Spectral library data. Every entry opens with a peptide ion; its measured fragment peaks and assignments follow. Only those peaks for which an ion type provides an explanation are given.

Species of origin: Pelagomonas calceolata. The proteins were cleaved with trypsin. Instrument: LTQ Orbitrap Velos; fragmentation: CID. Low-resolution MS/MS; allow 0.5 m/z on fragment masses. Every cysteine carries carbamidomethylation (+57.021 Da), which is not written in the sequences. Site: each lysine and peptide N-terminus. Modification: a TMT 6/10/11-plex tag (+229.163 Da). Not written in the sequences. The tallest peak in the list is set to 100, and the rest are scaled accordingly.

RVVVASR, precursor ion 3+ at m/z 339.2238
175.1	56	y1
193.6	53	b1++
262.1	21	y2
293.0	25	b3++
342.4	21	b4++
377.7	56	b5++
386.3	15	b1
421.4	93	b6++
432.2	100	y4
433.2	18	y4 isotope
468.3	62	b2-NH3
469.3	17	b2-NH3 isotope
531.3	20	y5
567.4	40	b3-NH3
568.4	13	b3-NH3 isotope
Confidence in the match: 99%

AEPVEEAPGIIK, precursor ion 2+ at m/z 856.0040
273.2	6	a1
301.1	13	b1
376.3	32	y1
377.2	6	y1 isotope
402.3	16	a2
430.2	57	b2
431.2	14	b2 isotope
489.4	24	y2
490.4	6	y2 isotope
527.3	9	b3
598.4	7	a4
602.5	5	y3
626.4	13	b4
627.6	5	b4 isotope
659.7	8	y4
727.5	5	a5
755.5	31	b5
756.6	100	y5
757.6	41	y5 isotope
827.6	32	y6
828.7	11	y6 isotope
884.5	39	b6
885.6	18	b6 isotope
927.6	5	a7
955.6	50	b7
1085.7	14	y8
1086.7	7	y8 isotope
1109.6	5	b9
1110.7	3	b9 isotope
1194.8	4	a10
1222.7	13	b10
1223.7	8	b10 isotope
1281.8	54	y10
1282.8	34	y10 isotope
1335.8	14	b11
1337.0	7	b11 isotope
Confidence in the match: 99%

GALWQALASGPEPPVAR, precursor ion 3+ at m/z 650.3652
270.3	4	y5++
383.3	16	y7++
393.4	10	b5++
411.9	3	y8++
428.9	40	b6++
442.3	3	y4
455.3	3	y9++
471.3	6	b3
485.4	77	b7++
521.0	100	b8++
539.4	29	y5
540.3	8	y5 isotope
564.4	18	b9++
584.1	64	b10-H2O++
706.2	8	b12++
765.5	73	y7
766.5	29	y7 isotope
785.6	5	b5
786.5	3	b5 isotope
822.5	21	y8
823.5	7	y8 isotope
852.5	7	b15++
856.6	15	b6
857.5	5	b6 isotope
909.5	15	y9
910.6	7	y9 isotope
962.6	4	y10-H2O
969.6	7	b7
970.7	3	b7 isotope
980.6	5	y10
1040.7	5	b8
1041.8	3	b8 isotope
1127.8	3	b9
1184.8	6	b10
1185.8	5	b10 isotope
Confidence in the match: 99%

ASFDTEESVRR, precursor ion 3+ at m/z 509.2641
175.1	13	y1
259.1	10	y4++ or y6+++
323.6	20	y5++
430.2	7	y3
438.8	100	y7++
535.3	7	b3
613.4	3	y10++
650.3	61	b4
651.3	21	b4 isotope
676.8	35	b10++
751.4	5	b5
859.5	8	y7-NH3
880.4	7	b6
Confidence in the match: 99%

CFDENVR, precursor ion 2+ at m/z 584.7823
175.1	6	y1
362.2	5	a1
371.2	4	y3-NH3
381.3	19	y6-H2O++
388.3	17	y3
389.2	4	y3 isotope
390.2	12	b1
499.3	9	y4-H2O
517.3	100	y4
518.3	20	y4 isotope
537.2	12	b2
538.2	4	b2 isotope
632.4	3	y5
652.3	93	b3
653.4	30	b3 isotope
779.5	7	y6
781.4	20	b4
782.4	10	b4 isotope
895.4	22	b5
896.4	10	b5 isotope
994.5	16	b6
995.5	6	b6 isotope
Confidence in the match: 99%